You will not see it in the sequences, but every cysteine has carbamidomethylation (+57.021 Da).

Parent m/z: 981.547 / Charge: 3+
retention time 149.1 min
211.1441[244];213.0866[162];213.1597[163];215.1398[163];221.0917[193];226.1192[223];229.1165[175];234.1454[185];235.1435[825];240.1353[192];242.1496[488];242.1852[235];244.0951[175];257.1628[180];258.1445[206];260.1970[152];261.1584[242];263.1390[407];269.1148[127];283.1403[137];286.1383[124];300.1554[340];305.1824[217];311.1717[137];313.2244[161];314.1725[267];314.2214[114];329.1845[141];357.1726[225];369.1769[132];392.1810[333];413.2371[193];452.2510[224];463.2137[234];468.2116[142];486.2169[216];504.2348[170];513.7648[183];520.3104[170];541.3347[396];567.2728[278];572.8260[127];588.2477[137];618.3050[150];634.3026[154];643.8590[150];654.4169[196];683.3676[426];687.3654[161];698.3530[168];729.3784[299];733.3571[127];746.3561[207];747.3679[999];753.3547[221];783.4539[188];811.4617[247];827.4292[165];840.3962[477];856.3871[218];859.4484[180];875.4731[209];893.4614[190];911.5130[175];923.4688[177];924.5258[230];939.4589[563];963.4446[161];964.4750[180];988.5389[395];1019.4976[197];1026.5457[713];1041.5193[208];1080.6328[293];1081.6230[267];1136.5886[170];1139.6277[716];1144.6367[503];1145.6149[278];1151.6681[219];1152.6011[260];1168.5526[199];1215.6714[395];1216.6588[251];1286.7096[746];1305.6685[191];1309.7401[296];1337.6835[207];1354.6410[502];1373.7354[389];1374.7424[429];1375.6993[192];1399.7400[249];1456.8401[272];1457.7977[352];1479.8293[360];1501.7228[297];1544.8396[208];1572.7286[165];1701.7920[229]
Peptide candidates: {"KLAEVIEGADIFLGLSAAGVLKPEM(+15.99)VQK": "very strong"}
Elemental formula: C133H224N32O40S
Monoisotopic mass: 2941.6198 Da
Intensity explained: 38%
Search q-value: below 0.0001
Order not shown by the fragments: K1-L2, E4-V5, G8-A9, L13-L15, S16-A17, G19-V20, P23-K28
Assignments: 747.3679 [y6], 1286.7096 [b12], 1139.6277 [b11], 1026.5457 [b10], 1144.6367 [y10], 1374.7424 [y13 13C], 683.3676 [y6-64], 541.3347 [b5], 988.5389 [y8], 1215.6714 [y11], 1373.7354 [y13], 300.1554 [int. AEV], 1309.7401 [y13-64], 1080.6328 [y10-64], 314.1725 [int. LAE], 811.4617 [y7-64], 242.1852 [b2], 1151.6681 [y11-64], 875.4731 [y7], 258.1445 [y2-17], 654.4169 [b6], 413.2371 [int. LAEV], 783.4539 [b7], 911.5130 [b9], 1136.5886 [y22-17^2], 687.3654 [y13^2], 313.2244 [b3], 643.8590 [b12^2], 572.8260 [y10^2]

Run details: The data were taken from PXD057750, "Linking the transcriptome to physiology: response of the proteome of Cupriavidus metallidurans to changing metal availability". Source organism: Cupriavidus metallidurans CH34. Experimental condition: medium: Tris-buffered mineral salt medium with sodium gluconate. Digestion protease: trypsin. MS2 spectra: HCD, acquired on Orbitrap Exploris 480.